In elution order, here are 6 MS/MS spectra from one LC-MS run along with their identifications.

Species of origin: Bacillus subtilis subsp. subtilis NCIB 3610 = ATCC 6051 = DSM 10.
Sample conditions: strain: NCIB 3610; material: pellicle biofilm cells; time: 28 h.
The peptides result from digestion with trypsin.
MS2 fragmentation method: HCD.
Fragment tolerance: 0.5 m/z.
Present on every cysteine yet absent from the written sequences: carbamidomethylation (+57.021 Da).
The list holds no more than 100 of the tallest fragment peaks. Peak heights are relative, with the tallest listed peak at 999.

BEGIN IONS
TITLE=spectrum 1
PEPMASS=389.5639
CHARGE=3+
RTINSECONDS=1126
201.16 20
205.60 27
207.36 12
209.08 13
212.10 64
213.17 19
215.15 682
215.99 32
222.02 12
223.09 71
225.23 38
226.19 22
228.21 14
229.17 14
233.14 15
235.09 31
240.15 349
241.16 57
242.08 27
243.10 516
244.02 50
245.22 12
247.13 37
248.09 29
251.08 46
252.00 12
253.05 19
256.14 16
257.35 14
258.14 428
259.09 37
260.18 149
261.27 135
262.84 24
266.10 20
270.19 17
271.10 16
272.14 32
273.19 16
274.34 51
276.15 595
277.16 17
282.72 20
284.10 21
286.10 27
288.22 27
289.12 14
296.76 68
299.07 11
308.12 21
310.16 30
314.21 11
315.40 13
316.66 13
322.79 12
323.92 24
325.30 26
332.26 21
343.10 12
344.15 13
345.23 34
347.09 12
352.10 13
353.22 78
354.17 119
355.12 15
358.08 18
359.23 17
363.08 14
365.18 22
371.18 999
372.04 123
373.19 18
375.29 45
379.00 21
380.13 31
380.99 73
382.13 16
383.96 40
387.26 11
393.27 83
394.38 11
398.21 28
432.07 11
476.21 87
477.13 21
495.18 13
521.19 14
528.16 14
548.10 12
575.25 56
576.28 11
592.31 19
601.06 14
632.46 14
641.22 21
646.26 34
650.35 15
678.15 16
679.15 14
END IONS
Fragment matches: y4 (476.21) | b3 (393.27) | a3 (365.18) | b3 isotope (394.38) | y4 isotope (477.13)
Assignment: RVHQAVTSLR [0.90]
Residues the ladder does not order: R1-H3, Q4-V6, T7-R10

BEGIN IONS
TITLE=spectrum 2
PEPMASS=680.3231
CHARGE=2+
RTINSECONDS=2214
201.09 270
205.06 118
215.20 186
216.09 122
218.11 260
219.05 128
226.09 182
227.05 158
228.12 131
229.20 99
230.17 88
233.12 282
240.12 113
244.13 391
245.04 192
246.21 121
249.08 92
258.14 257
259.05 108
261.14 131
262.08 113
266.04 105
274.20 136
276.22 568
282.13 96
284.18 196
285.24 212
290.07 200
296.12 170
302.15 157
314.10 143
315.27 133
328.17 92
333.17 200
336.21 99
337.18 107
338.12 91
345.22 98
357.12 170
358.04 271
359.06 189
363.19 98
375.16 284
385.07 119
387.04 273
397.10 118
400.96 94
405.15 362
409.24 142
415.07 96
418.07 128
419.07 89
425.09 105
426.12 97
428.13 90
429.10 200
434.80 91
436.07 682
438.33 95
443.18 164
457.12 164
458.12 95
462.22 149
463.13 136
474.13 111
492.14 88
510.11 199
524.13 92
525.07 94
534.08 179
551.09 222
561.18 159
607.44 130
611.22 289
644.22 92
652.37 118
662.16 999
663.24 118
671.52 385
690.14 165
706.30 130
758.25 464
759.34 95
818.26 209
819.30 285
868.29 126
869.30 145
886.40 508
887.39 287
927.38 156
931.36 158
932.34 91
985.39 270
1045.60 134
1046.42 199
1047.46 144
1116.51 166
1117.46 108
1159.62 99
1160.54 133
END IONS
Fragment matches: y3 (409.24) | y4 (510.11) | y5 (611.22) | y6 (758.25) | y7 (886.40) | y8 (985.39) | y9 (1116.51) | b2 (244.13) | b3 (375.16) | b4 (474.13) | b2-H2O (226.09) | b3-H2O (357.12) | b3-NH3 (358.04) | b4-NH3 (457.12) | prec-H2O^2+ (671.52) | y6 isotope (759.34) | y7 isotope (887.39) | y9 isotope (1117.46)
Assignment: QDMVQFTTAYR [0.99]
Residues the ladder does not order: Q1-D2, A9-R11

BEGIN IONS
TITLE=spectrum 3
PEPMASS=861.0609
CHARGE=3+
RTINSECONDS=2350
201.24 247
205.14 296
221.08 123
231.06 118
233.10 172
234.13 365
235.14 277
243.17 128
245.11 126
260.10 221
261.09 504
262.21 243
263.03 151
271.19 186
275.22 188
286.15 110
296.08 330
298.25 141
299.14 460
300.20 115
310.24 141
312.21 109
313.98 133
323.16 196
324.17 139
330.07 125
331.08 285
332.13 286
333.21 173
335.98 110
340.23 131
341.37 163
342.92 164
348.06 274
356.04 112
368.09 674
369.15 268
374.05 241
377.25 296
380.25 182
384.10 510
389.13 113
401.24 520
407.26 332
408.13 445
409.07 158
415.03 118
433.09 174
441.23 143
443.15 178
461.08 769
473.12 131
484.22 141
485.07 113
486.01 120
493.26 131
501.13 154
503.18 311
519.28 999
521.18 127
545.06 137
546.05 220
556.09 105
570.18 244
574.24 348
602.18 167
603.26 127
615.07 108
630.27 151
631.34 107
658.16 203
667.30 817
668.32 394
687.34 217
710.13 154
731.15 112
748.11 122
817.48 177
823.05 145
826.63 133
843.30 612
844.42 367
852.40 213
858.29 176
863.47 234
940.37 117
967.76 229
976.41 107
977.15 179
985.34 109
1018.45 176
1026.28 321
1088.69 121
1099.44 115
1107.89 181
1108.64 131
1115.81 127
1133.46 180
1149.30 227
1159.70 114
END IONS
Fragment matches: y2 (260.10) | y3 (407.26) | y4 (570.18) | y5 (667.30) | y11^2+ (710.13) | y16^2+ (976.41) | y17^2+ (1026.28) | b2 (205.14) | b3 (368.09) | b5 (630.27) | a3 (340.23) | y5 isotope (668.32)
Assignment: FGYYVTESSEHNAEYHPYFIK [0.99]
Residues the ladder does not order: F1-G2, T6-E10, H11-H16, I20-K21

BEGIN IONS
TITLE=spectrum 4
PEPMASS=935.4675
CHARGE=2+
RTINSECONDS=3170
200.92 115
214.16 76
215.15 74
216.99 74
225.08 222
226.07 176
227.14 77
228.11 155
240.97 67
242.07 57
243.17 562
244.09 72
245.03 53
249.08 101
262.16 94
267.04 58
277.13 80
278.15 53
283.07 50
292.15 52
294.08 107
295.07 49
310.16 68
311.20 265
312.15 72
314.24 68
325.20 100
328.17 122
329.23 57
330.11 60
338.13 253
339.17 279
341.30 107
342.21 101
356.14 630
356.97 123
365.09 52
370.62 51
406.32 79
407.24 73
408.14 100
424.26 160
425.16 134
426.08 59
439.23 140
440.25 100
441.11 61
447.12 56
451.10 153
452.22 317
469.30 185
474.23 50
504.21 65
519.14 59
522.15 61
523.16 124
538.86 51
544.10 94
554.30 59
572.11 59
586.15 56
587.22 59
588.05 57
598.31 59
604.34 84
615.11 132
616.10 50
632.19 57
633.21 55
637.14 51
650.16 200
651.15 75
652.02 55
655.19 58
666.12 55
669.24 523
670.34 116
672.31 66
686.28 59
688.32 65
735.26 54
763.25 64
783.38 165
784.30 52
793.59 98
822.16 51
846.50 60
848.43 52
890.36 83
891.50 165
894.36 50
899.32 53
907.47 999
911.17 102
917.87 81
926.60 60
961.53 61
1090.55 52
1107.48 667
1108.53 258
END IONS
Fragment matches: y2 (262.16) | y3 (425.16) | y5 (669.24) | y6 (783.38) | y9 (1107.48) | b2 (243.17) | b3 (356.14) | b4 (469.30) | b6 (763.25) | y3-NH3 (408.14) | y7-NH3 (894.36) | y9-NH3 (1090.55) | b2-H2O (225.08) | b3-H2O (338.13) | b3-NH3 (339.17) | b4-NH3 (452.22) | a3 (328.17) | a5 (604.34) | a6 (735.26) | b3 isotope (356.97) | y5 isotope (670.34) | y6 isotope (784.30) | y9 isotope (1108.53)
Assignment: QNIIYMPVQNPFYDK [0.99]
Residues the ladder does not order: Q1-N2, Y5-M6, P7-Q9, P11-F12, D14-K15

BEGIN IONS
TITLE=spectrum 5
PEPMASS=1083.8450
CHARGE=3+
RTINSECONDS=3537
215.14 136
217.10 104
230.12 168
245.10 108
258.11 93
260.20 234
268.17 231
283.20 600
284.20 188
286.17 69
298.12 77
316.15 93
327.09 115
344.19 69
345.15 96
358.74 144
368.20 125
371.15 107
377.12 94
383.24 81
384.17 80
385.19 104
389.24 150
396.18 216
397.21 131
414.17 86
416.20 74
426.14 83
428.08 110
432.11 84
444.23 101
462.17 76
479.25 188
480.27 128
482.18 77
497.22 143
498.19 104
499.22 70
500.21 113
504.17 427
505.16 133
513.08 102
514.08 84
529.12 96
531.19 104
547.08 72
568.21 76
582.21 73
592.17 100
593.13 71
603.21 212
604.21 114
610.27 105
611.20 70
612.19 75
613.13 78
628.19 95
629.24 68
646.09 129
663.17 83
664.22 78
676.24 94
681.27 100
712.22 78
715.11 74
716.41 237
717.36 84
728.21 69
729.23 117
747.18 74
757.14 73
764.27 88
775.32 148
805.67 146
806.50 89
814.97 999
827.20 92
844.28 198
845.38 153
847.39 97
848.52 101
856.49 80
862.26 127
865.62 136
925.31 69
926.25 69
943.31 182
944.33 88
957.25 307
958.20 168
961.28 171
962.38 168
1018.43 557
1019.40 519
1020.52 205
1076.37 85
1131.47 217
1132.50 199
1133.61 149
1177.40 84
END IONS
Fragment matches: y2 (260.20) | y3 (389.24) | y4 (504.17) | y5 (603.21) | y6 (716.41) | y7 (847.39) | y9 (1018.43) | y10 (1131.47) | y18^2+ (957.25) | b2 (215.14) | b3 (316.15) | b4 (444.23) | b5 (531.19) | b6 (646.09) | b7 (775.32) | b8 (862.26) | b10 (1076.37) | b11 (1177.40) | y3-H2O (371.15) | b3-H2O (298.12) | b4-H2O (426.14) | b5-H2O (513.08) | b6-H2O (628.19) | b7-H2O (757.14) | b8-H2O (844.28) | a4 (416.20) | a7 (747.18) | b9-H2O or y8-H2O (943.31) | b9 or y8 (961.28) | y4 isotope (505.16) | y6 isotope (717.36)
Assignment: VDTQSDESVDTCPSTPGQLTLGNMLVDELK [0.99]
Residues the ladder does not order: V1-D2, V9-D10, P13-T20, G22-N23, L29-K30

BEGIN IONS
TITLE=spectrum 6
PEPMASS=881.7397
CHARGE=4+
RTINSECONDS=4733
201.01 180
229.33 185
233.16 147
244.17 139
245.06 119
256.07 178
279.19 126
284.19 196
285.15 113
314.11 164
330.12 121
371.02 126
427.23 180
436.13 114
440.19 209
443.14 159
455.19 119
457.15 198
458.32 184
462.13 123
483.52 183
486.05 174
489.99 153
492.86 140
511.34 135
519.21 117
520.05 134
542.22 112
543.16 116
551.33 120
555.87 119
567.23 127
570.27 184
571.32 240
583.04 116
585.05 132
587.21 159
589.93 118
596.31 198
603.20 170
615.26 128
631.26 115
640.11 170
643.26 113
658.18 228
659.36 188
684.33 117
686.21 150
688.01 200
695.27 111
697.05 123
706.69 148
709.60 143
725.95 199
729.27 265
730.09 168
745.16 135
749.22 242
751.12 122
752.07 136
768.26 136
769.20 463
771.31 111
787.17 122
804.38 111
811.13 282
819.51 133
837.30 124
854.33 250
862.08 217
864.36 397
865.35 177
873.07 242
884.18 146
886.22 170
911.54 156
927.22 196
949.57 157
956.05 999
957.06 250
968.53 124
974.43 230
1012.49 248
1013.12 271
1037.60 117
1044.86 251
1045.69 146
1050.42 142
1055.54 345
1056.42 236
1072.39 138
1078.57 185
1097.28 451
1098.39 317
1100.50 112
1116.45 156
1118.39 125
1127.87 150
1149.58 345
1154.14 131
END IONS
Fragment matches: y2 (244.17) | y4 (457.15) | y5 (570.27) | y8 (911.54) | y9 (968.53) | y21^2+ (1097.28) | b6 (658.18) | b7 (729.27) | b10^2+ (492.86) | b11 (1055.54) | b21^2+ (1037.60) | b11 isotope (1056.42)
Assignment: KIDTSLAPASAYLGILGMTGLTAYFGLLDIGRPK [0.99]
Residues the ladder does not order: K1-L6, P8-S10, Y12-L13, G14-L21, T22-F25, L27-D29, G31-R32, P33-K34